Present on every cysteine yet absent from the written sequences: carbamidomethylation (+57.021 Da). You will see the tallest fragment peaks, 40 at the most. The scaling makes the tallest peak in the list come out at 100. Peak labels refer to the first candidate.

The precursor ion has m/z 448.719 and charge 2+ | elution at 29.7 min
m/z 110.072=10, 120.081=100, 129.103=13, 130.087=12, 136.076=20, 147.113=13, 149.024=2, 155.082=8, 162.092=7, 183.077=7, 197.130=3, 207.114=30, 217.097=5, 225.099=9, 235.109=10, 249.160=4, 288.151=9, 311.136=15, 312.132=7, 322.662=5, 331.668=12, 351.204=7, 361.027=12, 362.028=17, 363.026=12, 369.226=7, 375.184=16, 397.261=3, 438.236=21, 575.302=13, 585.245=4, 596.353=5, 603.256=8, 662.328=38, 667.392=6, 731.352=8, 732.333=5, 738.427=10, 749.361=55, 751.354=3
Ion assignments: 147.11 is y1 +K | 351.20 is y3 +GF | 438.24 is y4 +S | 575.30 is y5 +H | 288.15 is y5²⁺ | 662.33 is y6 +S | 331.67 is y6²⁺ | 749.36 is y7 +S | 375.18 is y7²⁺ | 235.11 is b2 +FS | 603.26 is b6 | 129.10 is y1-H2O | 130.09 is y1-NH3 | 322.66 is y6-H2O²⁺ | 731.35 is y7-H2O | 732.33 is y7-NH3 | 217.10 is b2-H2O | 585.25 is b6-H2O | 207.11 is a2 | 225.10 is internal SH | 312.13 is internal SSH | 110.07 is imm(H) | 120.08 is imm(F)
Best hit: FSSHSGFK (99%)
Molecular formula: C41H57N11O12; Theoretical neutral mass: 895.4188 Da; Matched intensity: 74%; Bonds covered: 7 of 7; Taxon: Homo sapiens; Precursor neutral mass: 895.423 Da

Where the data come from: Sampled organism(s): Homo sapiens. These are HCD spectra.